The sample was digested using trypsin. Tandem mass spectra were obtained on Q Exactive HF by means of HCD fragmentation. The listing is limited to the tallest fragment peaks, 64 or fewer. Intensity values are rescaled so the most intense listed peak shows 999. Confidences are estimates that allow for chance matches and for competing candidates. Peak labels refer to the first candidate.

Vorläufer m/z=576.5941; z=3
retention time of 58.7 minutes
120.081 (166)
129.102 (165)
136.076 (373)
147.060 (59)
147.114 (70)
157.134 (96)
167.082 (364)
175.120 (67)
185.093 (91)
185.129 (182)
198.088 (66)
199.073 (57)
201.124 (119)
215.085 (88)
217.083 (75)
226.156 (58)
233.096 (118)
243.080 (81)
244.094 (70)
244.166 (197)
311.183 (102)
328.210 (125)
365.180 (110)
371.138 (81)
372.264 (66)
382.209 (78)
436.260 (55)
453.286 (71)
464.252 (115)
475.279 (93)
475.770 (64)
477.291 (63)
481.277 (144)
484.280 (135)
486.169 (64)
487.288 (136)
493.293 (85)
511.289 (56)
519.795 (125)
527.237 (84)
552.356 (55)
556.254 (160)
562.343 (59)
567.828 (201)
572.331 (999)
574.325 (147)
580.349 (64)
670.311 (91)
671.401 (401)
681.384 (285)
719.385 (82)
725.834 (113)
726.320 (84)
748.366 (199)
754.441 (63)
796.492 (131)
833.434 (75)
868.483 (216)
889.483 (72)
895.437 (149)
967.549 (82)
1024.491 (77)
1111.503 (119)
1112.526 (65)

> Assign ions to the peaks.
120.081 [imm. F], 129.102 [y1-H2O+], 147.114 [y1+], 226.156 [y2-H2O+], 233.096 [a2+], 243.080 [b2-H2O+], 244.166 [y2+], 371.138 [b3-H2O+], 372.264 [y3+], 486.169 [b4-H2O+], 487.288 [y4+], 556.254 [y9++], 574.325 [y5+], 670.311 [y11++], 725.834 [y12-NH3++], 748.366 [y6+], 895.437 [y7+], 1024.491 [y8+], 1111.503 [y9+]

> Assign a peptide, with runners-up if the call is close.
EMQDLSEFC[+71.0371]SDKPK - high

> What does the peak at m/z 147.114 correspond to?
The peak at m/z 147.114 comes from y1+, that is, the last residue (K), charge 1+.

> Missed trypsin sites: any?
None.

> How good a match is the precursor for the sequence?
Calc. m/z 576.5920, error +3.6 ppm.